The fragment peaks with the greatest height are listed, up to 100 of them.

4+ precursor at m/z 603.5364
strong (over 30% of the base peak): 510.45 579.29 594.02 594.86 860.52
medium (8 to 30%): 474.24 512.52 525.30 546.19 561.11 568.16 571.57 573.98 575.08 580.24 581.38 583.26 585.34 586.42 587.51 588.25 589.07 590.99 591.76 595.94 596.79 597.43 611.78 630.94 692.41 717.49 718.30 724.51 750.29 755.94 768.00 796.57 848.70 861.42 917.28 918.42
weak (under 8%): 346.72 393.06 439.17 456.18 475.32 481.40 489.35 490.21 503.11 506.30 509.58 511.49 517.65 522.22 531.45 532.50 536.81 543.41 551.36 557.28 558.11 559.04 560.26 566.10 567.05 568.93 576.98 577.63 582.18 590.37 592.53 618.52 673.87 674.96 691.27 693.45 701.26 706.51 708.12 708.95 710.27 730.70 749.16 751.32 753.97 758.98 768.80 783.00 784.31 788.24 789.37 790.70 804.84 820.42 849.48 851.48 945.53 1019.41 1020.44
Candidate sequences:
1. DSDSKGDKDGSLEVTGQLGEVM[Oxidation]K (prob. 0.99)
Modified residues: oxidation on M22; Formula: C97H163N27O42S; Backbone bonds with an ion: 8 of 22; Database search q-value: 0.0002; Protein match: Lon protease homolog, mitochondrial (LONP1, F7CA98); Residues: 789-811; Protein's organism: Equus caballus; Neutral mass: 2410.116 Da
Assignments: 512.52: b15^3+, 522.22: y4, 579.29: y5, 580.24: y5 13C, 590.37: b6, 692.41: y6, 693.45: y6 13C, 717.49: b14^2+, 755.94: b22^3+, 768.00: b15^2+, 796.57: b16^2+, 820.42: y7, 860.52: b17^2+, 917.28: b18^2+

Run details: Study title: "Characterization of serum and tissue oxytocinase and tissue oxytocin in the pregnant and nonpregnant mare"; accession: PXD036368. The sample was sourced from Equus caballus. Proteins were proteolysed with trypsin. Spectrometer: Orbitrap Fusion. Expect fragment mass errors of up to 0.5 m/z.